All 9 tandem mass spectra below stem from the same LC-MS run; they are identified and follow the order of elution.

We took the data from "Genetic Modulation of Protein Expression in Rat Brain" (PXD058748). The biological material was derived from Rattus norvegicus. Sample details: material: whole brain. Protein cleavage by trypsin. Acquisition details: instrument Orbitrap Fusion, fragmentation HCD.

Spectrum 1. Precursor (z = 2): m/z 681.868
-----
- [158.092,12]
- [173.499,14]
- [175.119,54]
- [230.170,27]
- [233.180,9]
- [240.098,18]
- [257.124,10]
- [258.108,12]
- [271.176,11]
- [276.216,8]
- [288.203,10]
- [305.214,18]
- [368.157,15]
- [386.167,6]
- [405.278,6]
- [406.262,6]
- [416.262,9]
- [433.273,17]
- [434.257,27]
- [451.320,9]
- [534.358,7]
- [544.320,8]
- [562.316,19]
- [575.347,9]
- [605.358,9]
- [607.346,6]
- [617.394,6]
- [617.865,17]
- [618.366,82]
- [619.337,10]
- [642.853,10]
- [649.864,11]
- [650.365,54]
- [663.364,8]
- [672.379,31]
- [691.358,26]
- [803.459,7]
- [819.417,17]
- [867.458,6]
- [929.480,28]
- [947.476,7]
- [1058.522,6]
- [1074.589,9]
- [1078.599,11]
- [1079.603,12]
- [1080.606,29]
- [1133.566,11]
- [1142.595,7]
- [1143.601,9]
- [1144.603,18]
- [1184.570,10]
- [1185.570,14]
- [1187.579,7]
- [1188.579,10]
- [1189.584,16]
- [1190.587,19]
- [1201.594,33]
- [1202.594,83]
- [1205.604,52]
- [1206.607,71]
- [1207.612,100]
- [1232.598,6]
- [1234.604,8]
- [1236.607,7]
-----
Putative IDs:
* (tmtpro)-EQEQQQLR (0.99)
Neutral mass: 1361.721 Da
Peaks accounted for: 158.092: y1-NH3+ | 175.119: y1+ | 271.176: y2-NH3+ | 288.203: y2+ | 305.214: cleaved tag | 368.157: internal QEQ-H2O | 386.167: internal QEQ | 406.262: a1+ | 416.262: y3+ | 434.257: b1+ | 544.320: y4+ | 562.316: b2+ | 663.364: a3+ | 672.379: y5+ | 691.358: b3+ | 819.417: b4+ | 929.480: y7+ | 947.476: b5+

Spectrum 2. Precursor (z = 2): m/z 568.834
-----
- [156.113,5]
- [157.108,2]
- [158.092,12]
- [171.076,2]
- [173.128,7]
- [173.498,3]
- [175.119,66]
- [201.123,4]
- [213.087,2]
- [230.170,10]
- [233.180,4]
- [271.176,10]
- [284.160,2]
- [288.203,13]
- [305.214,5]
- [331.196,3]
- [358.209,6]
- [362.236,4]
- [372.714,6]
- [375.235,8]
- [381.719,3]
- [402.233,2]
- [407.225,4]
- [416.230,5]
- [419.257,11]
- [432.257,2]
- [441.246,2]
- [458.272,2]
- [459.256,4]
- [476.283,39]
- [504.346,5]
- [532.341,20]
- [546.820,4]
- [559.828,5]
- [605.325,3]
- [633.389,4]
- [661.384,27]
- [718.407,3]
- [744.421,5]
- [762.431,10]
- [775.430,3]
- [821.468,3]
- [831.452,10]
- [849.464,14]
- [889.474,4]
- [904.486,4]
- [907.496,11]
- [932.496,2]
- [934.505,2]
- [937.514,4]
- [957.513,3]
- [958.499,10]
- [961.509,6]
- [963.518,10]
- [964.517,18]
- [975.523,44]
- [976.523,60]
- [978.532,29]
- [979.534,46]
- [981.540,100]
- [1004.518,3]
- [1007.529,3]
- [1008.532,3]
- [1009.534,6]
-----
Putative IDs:
* (tmtpro)-GGLETSLR (0.99)
Neutral mass: 1135.653 Da
Peaks accounted for: 157.108: y1-H2O+ | 158.092: y1-NH3+ | 175.119: y1+ | 271.176: y2-NH3+ | 288.203: y2+ | 305.214: cleaved tag | 358.209: y3-NH3+ | 362.236: b1+ | 375.235: y3+ | 419.257: b2+ | 458.272: y4-H2O+ | 459.256: y4-NH3+ | 476.283: y4+ | 504.346: a3+ | 532.341: b3+ | 559.828: precursor-H2O++ | 605.325: y5+ | 633.389: a4+ | 661.384: b4+ | 718.407: y6+ | 744.421: b5-H2O+ | 762.431: b5+ | 775.430: y7+ | 821.468: a6+ | 831.452: b6-H2O+ | 849.464: b6+

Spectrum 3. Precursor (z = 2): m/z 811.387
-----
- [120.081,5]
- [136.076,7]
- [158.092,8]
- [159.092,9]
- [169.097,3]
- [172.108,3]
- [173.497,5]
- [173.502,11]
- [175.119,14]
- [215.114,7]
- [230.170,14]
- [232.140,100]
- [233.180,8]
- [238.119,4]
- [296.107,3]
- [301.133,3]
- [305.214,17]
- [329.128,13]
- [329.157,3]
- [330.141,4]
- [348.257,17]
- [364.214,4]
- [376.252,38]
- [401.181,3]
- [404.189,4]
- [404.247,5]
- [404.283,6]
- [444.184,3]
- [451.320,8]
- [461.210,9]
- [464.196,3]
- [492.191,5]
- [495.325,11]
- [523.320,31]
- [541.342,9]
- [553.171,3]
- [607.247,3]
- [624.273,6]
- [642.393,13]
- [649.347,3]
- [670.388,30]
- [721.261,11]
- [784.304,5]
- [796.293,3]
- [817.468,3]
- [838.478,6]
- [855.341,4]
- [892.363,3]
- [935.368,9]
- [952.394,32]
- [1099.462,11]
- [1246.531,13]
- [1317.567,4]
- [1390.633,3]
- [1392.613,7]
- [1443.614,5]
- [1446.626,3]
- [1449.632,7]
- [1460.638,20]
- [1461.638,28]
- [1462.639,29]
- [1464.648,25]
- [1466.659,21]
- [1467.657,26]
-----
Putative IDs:
* (tmtpro)-AFFPAC(cam)YGGDGR (0.99)
Neutral mass: 1620.759 Da
Peaks accounted for: 120.081: imm. F | 136.076: imm. Y | 158.092: y1-NH3+ | 169.097: internal PA | 175.119: y1+ | 215.114: y2-NH3+ | 232.140: y2+ | 305.214: cleaved tag | 329.128: internal PAC(cam) | 329.157: y3-H2O+ | 330.141: y3-NH3+ | 348.257: a1+ | 376.252: b1+ | 404.189: y4+ | 444.184: y5-NH3+ | 461.210: y5+ | 492.191: internal PAC(cam)Y | 495.325: a2+ | 523.320: b2+ | 607.247: y6-NH3+ | 624.273: y6+ | 642.393: a3+ | 670.388: b3+ | 784.304: y7+ | 838.478: b5+ | 855.341: y8+ | 935.368: y9-NH3+ | 952.394: y9+ | 1099.462: y10+ | 1246.531: y11+ | 1390.633: b10+

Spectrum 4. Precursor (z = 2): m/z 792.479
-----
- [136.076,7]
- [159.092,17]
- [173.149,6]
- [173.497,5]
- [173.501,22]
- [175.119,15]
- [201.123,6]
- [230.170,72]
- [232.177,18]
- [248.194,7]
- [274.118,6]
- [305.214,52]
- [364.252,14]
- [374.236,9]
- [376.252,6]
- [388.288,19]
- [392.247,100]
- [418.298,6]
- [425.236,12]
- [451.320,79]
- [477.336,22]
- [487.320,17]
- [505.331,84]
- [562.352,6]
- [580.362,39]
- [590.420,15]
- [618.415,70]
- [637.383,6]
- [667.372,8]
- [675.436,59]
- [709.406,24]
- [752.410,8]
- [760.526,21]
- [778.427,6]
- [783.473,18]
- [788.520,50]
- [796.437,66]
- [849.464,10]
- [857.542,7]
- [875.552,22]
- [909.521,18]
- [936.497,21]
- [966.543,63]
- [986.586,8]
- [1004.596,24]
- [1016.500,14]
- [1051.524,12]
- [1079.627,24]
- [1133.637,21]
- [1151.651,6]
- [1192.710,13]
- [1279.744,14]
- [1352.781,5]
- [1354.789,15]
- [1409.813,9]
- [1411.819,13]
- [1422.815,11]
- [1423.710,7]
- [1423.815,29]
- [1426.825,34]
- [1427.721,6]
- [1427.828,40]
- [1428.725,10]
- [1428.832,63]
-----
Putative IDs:
* (tmtpro)-SLLGLSEEK(tmtpro) (0.99)
Neutral mass: 1582.943 Da
Peaks accounted for: 201.123: internal LS | 305.214: cleaved tag | 364.252: a1+ | 392.247: b1+ | 451.320: y1+ | 477.336: a2+ | 487.320: b2-H2O+ | 505.331: b2+ | 562.352: y2-H2O+ | 580.362: y2+ | 590.420: a3+ | 618.415: b3+ | 675.436: b4+ | 709.406: y3+ | 760.526: a5+ | 778.427: y4-H2O+ | 783.473: precursor-H2O++ | 788.520: b5+ | 796.437: y4+ | 857.542: b6-H2O+ | 875.552: b6+ | 909.521: y5+ | 966.543: y6+ | 986.586: b7-H2O+ | 1004.596: b7+ | 1079.627: y7+ | 1133.637: b8+ | 1192.710: y8+

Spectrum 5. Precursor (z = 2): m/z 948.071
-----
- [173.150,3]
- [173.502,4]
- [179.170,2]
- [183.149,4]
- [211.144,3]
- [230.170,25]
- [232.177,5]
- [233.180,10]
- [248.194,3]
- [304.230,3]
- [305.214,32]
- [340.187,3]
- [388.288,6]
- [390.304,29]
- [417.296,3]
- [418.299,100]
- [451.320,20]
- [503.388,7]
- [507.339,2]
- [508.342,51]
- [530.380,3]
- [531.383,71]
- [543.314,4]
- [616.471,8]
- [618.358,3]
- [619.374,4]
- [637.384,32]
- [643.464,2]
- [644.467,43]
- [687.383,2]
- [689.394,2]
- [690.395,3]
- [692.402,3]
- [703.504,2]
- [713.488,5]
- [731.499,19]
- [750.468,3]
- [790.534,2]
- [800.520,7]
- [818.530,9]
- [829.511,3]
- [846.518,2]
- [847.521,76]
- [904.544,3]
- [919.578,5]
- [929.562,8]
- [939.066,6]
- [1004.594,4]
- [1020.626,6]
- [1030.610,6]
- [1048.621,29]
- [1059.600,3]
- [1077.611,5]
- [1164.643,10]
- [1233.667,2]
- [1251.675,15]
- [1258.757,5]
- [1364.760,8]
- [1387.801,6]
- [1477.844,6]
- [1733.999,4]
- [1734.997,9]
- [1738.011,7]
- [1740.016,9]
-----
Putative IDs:
* (tmtpro)-LLLSSETPIEGK(tmtpro) (0.99)
Neutral mass: 1894.127 Da
Peaks accounted for: 183.149: internal PI-CO | 211.144: internal PI | 305.214: cleaved tag | 340.187: internal PIE | 390.304: a1+ | 418.299: b1+ | 451.320: y1+ | 503.388: a2+ | 508.342: y2+ | 531.383: b2+ | 616.471: a3+ | 619.374: y3-H2O+ | 637.384: y3+ | 644.467: b3+ | 703.504: a4+ | 713.488: b4-H2O+ | 731.499: b4+ | 750.468: y4+ | 790.534: a5+ | 800.520: b5-H2O+ | 818.530: b5+ | 829.511: y5-H2O+ | 847.521: y5+ | 929.562: b6-H2O+ | 939.066: precursor-H2O++ | 1020.626: a7+ | 1030.610: b7-H2O+ | 1048.621: b7+ | 1059.600: y7-H2O+ | 1077.611: y7+ | 1164.643: y8+ | 1233.667: y9-H2O+ | 1251.675: y9+ | 1258.757: b9+ | 1364.760: y10+ | 1387.801: b10+ | 1477.844: y11+

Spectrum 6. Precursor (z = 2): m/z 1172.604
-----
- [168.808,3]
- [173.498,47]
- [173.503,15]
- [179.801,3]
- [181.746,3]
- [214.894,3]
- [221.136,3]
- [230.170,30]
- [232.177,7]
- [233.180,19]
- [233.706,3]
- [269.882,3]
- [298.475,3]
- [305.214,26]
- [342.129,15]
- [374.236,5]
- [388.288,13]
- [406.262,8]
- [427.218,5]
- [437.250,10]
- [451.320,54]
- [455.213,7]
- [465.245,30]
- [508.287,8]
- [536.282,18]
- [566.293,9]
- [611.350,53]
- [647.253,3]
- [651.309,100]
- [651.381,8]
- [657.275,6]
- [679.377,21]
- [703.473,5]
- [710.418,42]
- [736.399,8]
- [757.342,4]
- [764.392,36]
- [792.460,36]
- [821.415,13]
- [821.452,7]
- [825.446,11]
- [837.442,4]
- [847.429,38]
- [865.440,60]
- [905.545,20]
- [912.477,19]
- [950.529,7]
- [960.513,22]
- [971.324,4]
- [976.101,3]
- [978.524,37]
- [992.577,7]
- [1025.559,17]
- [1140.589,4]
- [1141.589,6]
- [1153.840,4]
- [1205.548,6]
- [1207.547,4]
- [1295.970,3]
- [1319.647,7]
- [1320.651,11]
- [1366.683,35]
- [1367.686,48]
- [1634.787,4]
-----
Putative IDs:
* (tmtpro)-C(cam)ADLTLPEDISDVC(cam)K(tmtpro) (0.99)
Neutral mass: 2343.193 Da
Peaks accounted for: 305.214: cleaved tag | 342.129: internal PED | 437.250: a1+ | 451.320: y1+ | 455.213: internal LPED | 465.245: b1+ | 508.287: a2+ | 536.282: b2+ | 611.350: y2+ | 651.309: b3+ | 657.275: internal PEDISD | 710.418: y3+ | 736.399: a4+ | 764.392: b4+ | 825.446: y4+ | 837.442: a5+ | 847.429: b5-H2O+ | 865.440: b5+ | 912.477: y5+ | 950.529: a6+ | 960.513: b6-H2O+ | 978.524: b6+ | 1025.559: y6+ | 1140.589: y7+ | 1141.589: y7+ iso1 | 1319.647: b9+ | 1366.683: y9+ | 1367.686: y9+ iso1 | 1634.787: b12+

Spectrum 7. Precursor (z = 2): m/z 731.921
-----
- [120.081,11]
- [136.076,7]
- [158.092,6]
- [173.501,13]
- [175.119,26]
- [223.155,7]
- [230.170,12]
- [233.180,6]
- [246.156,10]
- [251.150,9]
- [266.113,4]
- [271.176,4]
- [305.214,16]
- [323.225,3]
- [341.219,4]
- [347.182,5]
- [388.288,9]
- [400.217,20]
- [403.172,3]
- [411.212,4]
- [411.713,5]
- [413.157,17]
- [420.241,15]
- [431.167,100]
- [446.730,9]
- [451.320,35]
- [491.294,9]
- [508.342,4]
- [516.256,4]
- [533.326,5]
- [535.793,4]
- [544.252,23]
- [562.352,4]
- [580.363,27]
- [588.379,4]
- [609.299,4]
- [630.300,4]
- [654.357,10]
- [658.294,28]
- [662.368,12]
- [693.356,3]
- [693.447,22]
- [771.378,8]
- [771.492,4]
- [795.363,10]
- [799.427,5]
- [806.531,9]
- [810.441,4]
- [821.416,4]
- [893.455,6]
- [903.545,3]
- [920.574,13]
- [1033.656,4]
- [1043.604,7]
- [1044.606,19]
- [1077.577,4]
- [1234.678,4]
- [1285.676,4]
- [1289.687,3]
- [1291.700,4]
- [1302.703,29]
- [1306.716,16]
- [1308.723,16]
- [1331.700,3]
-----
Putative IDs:
* (tmtpro)-DLC(cam)QALAVLR (0.90)
Neutral mass: 1461.827 Da
Peaks accounted for: 158.092: y1-NH3+ | 175.119: y1+ | 271.176: y2-NH3+ | 305.214: cleaved tag | 420.241: b1+ | 533.326: b2+ | 693.356: b3+ | 821.416: b4+ | 1043.604: y9+

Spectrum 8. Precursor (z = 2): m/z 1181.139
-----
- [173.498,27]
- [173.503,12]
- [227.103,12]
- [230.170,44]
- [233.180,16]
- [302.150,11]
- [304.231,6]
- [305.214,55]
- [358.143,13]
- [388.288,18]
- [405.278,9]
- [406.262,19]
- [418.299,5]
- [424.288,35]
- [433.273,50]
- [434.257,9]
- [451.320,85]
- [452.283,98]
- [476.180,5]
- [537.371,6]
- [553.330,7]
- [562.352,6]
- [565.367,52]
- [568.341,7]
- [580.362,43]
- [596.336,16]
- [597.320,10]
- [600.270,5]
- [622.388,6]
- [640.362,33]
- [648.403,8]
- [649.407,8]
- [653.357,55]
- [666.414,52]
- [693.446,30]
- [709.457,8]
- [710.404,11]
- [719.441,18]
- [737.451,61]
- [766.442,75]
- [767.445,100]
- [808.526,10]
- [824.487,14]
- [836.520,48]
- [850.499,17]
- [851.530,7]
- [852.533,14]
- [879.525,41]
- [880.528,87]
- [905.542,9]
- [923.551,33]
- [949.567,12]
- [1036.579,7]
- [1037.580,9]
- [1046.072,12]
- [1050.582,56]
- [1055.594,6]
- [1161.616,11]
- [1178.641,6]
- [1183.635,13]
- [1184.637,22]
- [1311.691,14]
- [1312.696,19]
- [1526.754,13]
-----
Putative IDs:
* (tmtpro)-FLTAVSMEQPEMLEK(tmtpro) (0.99)
Neutral mass: 2360.263 Da
Peaks accounted for: 227.103: internal PE | 305.214: cleaved tag | 358.143: internal PEM | 424.288: a1+ | 451.320: y1+ | 452.283: b1+ | 476.180: internal SMEQ | 537.371: a2+ | 562.352: y2-H2O+ | 565.367: b2+ | 580.362: y2+ | 600.270: internal PEMLE | 648.403: b3-H2O+ | 666.414: b3+ | 693.446: y3+ | 709.457: a4+ | 719.441: b4-H2O+ | 737.451: b4+ | 808.526: a5+ | 824.487: y4+ | 836.520: b5+ | 905.542: b6-H2O+ | 923.551: b6+ | 1036.579: b7-H2O+ | 1037.580: b7-H2O+ iso1 | 1050.582: y6+ | 1161.616: y7-NH3+ | 1178.641: y7+ | 1183.635: b8+ | 1311.691: b9+ | 1312.696: b9+ iso1

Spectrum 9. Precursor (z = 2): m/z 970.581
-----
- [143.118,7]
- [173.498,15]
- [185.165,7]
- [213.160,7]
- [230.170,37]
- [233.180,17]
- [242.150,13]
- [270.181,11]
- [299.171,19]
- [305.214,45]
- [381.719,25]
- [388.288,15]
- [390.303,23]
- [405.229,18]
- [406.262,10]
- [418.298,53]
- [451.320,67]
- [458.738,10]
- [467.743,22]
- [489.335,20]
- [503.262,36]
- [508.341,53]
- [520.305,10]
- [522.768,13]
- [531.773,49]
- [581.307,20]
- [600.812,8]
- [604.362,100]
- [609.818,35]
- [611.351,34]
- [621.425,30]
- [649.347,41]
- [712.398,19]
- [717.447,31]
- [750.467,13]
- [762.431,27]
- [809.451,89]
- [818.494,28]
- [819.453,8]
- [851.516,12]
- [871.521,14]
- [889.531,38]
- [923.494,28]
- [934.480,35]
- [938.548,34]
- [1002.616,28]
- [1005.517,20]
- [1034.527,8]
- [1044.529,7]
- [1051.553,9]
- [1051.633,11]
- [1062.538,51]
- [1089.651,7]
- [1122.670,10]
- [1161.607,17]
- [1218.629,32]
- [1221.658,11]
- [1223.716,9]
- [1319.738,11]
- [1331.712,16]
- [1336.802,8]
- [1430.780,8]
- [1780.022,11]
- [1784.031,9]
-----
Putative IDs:
* (tmtpro)-LADITAISTELGK(tmtpro) (0.99)
Neutral mass: 1939.147 Da
Peaks accounted for: 305.214: cleaved tag | 390.303: a1+ | 418.298: b1+ | 451.320: y1+ | 489.335: b2+ | 508.341: y2+ | 604.362: b3+ | 621.425: y3+ | 717.447: b4+ | 750.467: y4+ | 818.494: b5+ | 851.516: y5+ | 871.521: b6-H2O+ | 889.531: b6+ | 938.548: y6+ | 1002.616: b7+ | 1051.633: y7+ | 1089.651: b8+ | 1122.670: y8+ | 1223.716: y9+ | 1319.738: b10+ | 1336.802: y10+